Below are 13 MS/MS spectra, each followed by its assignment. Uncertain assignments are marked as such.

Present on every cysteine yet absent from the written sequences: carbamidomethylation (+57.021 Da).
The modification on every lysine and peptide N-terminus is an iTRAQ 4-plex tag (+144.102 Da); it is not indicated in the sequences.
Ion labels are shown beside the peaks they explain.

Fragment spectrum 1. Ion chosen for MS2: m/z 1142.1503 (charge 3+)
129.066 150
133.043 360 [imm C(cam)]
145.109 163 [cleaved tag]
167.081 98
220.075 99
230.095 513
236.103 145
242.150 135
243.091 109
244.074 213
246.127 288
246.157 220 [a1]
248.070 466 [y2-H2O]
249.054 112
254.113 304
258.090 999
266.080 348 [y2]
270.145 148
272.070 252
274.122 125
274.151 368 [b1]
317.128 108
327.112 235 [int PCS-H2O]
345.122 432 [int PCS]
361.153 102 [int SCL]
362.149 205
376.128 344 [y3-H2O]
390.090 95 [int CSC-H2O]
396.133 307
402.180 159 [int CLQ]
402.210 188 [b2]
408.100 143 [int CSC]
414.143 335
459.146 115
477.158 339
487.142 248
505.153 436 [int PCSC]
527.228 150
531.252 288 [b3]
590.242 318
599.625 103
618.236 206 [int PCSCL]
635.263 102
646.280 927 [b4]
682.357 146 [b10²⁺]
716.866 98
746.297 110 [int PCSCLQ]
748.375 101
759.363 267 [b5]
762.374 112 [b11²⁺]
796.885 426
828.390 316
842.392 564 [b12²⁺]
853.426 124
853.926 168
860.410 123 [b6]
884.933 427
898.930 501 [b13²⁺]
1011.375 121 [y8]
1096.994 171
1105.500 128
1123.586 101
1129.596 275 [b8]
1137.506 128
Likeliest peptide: EQEDLTLRPHCCLPCSCLPCSCLQCS, probability 0.99
Bond coverage: 13 of 25
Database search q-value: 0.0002
Measured neutral mass: 3423.429 Da
Order not fixed by the main ion series: L7-R8, P9-H10, P14-L18, P19-Q24, C25-S26

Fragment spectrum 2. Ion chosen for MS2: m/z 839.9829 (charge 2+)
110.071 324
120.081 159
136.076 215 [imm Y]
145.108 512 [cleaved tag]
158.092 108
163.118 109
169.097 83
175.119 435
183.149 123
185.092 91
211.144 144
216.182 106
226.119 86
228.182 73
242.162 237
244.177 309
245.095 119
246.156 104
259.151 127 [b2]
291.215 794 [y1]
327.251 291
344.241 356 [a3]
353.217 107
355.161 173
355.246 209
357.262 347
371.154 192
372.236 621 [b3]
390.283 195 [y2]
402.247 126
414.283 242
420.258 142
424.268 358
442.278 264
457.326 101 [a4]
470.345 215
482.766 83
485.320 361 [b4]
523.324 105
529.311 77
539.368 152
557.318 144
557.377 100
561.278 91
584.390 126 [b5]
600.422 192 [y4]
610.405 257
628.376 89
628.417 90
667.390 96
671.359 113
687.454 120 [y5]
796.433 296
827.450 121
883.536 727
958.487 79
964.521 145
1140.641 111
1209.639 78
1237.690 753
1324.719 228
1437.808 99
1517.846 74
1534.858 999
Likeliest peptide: GGLIVYEDSPLVK with an M+1 precursor, probability 0.90
Bond coverage: 8 of 12
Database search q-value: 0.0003
Protein: von Willebrand factor A domain-containing protein 8 (Vwa8, Q8CC88)
Measured neutral mass: 1677.951 Da (M+1 peak)
Order not fixed by the main ion series: G1-G2, Y6-D8, P10-L11

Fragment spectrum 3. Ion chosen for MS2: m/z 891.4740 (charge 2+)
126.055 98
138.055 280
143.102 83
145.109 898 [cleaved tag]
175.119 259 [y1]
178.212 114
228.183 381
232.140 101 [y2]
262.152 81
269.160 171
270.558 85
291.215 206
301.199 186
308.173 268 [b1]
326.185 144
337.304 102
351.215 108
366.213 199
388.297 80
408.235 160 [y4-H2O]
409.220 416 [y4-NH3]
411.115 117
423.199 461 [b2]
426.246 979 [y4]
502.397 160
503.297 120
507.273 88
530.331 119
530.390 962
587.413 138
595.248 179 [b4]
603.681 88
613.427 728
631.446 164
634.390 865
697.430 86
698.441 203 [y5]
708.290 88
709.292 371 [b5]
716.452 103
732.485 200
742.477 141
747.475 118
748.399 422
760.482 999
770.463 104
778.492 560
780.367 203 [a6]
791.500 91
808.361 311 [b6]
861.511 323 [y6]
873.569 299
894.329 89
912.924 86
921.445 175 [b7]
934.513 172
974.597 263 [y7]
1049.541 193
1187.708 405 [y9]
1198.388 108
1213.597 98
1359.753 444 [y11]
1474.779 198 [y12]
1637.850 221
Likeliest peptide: YN(deam)GDNVIYKPPGR, probability 0.99
Bond coverage: 10 of 12
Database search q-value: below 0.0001
Protein: Endoplasmic reticulum resident protein 44 (Erp44, Q9D1Q6)
Measured neutral mass: 1780.933 Da
Order not fixed by the main ion series: G3-D4

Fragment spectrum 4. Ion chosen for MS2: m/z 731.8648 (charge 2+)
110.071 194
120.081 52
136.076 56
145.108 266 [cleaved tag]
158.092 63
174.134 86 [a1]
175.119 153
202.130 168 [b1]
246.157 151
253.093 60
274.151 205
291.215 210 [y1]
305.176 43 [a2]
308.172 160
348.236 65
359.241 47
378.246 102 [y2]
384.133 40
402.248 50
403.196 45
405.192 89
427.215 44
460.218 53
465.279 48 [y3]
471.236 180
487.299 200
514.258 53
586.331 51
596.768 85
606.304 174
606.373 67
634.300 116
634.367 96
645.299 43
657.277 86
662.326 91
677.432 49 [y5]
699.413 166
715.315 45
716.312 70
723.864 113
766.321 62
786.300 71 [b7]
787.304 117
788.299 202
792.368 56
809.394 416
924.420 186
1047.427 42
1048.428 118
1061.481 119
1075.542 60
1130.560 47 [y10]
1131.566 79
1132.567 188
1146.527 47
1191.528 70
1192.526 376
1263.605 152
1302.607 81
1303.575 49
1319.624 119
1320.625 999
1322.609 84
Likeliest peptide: GMGGAMDLVSSK with a sodium ion in place of a proton (+21.982 Da) (unlocalised), probability 0.40
Measured neutral mass: 1461.715 Da

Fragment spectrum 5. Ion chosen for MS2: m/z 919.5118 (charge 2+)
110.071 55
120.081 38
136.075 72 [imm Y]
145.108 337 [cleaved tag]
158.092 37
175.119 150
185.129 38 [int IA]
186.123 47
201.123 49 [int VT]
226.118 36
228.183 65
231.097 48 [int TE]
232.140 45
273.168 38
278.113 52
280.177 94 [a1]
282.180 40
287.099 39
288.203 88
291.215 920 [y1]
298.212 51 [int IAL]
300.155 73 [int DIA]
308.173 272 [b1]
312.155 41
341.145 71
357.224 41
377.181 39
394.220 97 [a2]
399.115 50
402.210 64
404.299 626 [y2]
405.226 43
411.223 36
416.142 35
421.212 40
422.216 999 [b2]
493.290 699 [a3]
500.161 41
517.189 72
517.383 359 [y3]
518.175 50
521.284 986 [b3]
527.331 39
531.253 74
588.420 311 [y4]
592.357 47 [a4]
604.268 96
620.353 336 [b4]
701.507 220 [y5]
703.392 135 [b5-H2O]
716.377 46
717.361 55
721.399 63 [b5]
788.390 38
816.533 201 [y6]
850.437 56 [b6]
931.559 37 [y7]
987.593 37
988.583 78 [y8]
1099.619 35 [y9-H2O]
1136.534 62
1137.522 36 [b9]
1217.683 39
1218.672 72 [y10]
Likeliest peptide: YNVVTEGN(deam)DIALLK, probability 0.99
Bond coverage: 13 of 13
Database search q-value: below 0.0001
Protein: Acrosin (Acr, P23578)
Measured neutral mass: 1837.009 Da
Order not fixed by the main ion series: none

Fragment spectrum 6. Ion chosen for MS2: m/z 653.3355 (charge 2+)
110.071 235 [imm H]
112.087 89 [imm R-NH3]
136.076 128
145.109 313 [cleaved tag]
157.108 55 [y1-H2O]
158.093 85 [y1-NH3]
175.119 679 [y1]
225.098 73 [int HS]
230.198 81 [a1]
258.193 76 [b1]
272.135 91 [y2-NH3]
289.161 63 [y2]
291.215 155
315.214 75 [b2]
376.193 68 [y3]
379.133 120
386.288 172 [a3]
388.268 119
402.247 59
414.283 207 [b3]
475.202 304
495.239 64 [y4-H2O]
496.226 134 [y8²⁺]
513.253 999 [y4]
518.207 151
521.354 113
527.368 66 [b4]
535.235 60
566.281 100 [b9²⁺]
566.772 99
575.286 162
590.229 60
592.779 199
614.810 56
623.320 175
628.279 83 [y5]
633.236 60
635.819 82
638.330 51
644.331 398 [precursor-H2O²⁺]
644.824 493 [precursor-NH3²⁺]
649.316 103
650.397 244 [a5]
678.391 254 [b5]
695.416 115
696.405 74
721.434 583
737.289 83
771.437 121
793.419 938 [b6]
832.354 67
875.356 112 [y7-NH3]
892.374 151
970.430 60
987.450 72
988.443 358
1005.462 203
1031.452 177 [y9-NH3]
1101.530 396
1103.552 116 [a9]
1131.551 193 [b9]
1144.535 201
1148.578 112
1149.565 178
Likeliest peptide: LGVIEDHSNR plus a sodium ion in place of a proton (+21.982 Da), site not determined, probability 0.90
Protein: Endoplasmin (Hsp90b1, P08113)
Measured neutral mass: 1304.656 Da

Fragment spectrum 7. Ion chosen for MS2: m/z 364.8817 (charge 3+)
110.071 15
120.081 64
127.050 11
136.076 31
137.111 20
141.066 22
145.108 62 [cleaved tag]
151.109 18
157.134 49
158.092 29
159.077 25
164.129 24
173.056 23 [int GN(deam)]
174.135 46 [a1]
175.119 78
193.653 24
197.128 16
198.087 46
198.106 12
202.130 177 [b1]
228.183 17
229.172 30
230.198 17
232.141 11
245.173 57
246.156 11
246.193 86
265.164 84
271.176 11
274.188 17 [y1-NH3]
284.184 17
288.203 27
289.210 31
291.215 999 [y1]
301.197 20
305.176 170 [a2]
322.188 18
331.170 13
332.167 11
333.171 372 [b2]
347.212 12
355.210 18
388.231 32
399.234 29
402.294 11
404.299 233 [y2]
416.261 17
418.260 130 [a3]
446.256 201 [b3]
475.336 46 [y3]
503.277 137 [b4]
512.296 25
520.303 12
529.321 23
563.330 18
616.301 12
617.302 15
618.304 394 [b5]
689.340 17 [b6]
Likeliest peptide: GMLGN(deam)AIK, probability 0.99
Bond coverage: 7 of 7
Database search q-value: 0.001
Measured neutral mass: 1091.623 Da
Order not fixed by the main ion series: none

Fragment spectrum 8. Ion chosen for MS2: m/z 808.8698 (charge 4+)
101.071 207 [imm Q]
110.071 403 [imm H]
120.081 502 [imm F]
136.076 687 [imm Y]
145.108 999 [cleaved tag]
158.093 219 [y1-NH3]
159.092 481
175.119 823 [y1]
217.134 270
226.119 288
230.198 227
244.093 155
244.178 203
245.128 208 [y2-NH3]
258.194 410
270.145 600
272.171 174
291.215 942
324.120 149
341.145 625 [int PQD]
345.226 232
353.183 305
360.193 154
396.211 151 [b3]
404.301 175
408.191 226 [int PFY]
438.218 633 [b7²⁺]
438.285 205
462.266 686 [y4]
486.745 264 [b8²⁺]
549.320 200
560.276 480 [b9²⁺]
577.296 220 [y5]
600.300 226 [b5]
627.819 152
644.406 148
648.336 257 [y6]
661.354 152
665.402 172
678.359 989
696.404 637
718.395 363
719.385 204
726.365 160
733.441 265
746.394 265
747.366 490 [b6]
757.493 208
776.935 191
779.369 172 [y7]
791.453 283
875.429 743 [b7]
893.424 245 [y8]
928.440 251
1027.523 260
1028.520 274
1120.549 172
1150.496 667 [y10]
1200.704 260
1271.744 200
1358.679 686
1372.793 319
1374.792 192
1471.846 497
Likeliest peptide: GHGFGFQPFYVSCIPQDPCNMADLSSR with an M+1 precursor, probability 0.98
Bond coverage: 13 of 26
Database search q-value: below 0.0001
Protein: Sperm-associated antigen 8 (Spag8, Q3V0Q6)
Measured neutral mass: 3231.450 Da (M+1 peak)
Order not fixed by the main ion series: G1-G3, F4-G5, Y10-D17, P18-C19, L24-S26

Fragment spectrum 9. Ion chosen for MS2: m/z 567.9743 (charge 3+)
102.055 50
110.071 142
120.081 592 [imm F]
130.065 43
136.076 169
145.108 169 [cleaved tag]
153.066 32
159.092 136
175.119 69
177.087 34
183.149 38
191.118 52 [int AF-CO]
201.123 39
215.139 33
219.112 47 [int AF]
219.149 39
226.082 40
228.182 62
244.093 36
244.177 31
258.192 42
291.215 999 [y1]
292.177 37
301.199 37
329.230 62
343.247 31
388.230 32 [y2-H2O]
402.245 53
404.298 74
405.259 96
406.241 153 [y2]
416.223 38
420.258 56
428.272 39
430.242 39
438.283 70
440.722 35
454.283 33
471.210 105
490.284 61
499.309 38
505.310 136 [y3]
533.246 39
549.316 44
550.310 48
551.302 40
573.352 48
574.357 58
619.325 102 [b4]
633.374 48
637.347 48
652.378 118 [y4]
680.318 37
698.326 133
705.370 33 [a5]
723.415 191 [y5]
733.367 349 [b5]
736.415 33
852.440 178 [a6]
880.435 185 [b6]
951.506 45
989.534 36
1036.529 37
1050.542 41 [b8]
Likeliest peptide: TVME(me)NFVAFVDK, probability 0.30
Measured neutral mass: 1700.901 Da

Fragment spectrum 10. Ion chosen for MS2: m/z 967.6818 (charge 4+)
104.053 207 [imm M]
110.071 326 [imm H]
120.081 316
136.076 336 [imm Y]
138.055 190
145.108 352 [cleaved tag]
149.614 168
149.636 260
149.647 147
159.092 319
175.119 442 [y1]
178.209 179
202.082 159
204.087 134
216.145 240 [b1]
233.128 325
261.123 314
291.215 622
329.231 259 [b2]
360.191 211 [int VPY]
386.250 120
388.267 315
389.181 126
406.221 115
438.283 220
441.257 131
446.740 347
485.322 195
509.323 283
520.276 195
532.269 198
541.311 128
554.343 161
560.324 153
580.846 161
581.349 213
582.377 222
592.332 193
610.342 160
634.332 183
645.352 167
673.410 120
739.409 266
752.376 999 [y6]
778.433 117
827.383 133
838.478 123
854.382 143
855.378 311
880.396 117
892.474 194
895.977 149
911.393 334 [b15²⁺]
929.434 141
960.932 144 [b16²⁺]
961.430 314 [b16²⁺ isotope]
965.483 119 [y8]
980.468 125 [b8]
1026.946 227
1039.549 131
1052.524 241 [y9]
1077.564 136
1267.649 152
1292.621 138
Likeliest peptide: AIMM(ox)ASQSLMCGHQDVMVAGGMESMSNVPYVMSR with an M+2 precursor, probability 0.50; AIM(ox)MASQSLMCGHQDVMVAGGMESMSNVPYVMSR with an M+2 precursor, probability 0.35
The doubt is over which residue is modified.
Protein: Acetyl-CoA acetyltransferase, mitochondrial (Acat1, Q8QZT1)
Measured neutral mass: 3866.698 Da (M+2 peak)

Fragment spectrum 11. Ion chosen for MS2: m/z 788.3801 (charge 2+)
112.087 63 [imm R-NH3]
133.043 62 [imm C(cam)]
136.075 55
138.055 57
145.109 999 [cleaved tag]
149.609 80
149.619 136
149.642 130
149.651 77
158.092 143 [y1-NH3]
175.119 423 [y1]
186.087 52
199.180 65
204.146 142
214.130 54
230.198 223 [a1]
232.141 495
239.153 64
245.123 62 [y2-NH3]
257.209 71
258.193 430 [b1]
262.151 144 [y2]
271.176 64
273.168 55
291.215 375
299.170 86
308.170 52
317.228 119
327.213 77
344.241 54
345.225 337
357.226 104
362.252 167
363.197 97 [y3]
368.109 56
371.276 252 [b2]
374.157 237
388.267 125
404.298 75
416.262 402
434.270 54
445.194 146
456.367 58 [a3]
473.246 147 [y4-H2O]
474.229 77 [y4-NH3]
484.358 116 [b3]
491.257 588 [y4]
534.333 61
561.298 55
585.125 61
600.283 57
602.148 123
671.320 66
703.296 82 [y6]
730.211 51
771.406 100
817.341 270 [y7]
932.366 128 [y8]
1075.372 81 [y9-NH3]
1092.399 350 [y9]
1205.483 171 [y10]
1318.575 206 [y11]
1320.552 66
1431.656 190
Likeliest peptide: ILICDNN(-nh3)DQTSR, probability 0.40; ILICDN(-nh3)NDQTSR, probability 0.30
The doubt is over which residue is modified.
Measured neutral mass: 1574.746 Da

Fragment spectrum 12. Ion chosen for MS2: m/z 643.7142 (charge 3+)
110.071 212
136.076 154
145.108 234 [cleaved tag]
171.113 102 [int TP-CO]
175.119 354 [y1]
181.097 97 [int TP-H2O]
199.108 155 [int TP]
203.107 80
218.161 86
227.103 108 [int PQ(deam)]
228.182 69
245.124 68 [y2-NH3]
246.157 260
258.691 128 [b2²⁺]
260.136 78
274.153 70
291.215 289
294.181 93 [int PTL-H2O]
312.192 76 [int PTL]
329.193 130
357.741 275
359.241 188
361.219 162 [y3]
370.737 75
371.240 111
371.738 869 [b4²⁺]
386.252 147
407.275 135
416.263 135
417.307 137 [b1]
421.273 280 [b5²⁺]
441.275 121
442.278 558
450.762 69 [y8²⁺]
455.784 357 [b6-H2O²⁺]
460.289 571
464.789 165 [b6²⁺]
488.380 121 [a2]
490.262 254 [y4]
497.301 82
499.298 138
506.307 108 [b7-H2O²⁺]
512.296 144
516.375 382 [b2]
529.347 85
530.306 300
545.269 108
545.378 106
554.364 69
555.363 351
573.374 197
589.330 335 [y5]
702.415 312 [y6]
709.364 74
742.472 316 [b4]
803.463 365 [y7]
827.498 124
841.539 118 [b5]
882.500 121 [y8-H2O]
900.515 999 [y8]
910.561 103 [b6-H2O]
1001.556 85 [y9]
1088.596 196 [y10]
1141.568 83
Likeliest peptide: KVPQ(deam)VSTPTLVEVSR, probability 0.98
Bond coverage: 12 of 14
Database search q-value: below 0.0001
Measured neutral mass: 1928.121 Da
Order not fixed by the main ion series: P3-Q4, V13-S14

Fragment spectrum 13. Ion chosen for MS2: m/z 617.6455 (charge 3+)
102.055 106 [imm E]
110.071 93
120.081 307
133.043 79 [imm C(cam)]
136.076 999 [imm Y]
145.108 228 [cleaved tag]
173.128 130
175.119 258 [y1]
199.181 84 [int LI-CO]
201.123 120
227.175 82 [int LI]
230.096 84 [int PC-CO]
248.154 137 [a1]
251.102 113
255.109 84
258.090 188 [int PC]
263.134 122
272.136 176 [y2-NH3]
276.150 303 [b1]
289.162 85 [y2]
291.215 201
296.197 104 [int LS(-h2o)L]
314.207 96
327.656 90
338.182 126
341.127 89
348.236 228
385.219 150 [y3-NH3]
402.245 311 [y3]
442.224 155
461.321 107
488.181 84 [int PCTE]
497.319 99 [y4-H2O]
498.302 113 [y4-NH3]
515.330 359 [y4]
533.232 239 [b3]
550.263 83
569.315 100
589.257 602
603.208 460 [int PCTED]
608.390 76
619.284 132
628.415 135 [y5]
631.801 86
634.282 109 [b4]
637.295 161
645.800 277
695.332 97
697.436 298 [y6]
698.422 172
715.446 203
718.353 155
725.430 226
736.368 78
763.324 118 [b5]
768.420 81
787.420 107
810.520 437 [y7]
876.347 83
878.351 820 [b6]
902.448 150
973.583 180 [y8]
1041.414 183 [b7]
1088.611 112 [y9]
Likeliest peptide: MPCTEDYLS(-h2o)LILNR, probability 0.75
Measured neutral mass: 1849.915 Da

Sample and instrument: Sample: Mus musculus. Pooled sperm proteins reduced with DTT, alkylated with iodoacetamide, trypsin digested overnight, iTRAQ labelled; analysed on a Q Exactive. Recorded for this sample: material: sperm; itraq mix: Cmtm4 knockout and wild type. Proteins were cut into peptides with trypsin. Data acquired on Q Exactive.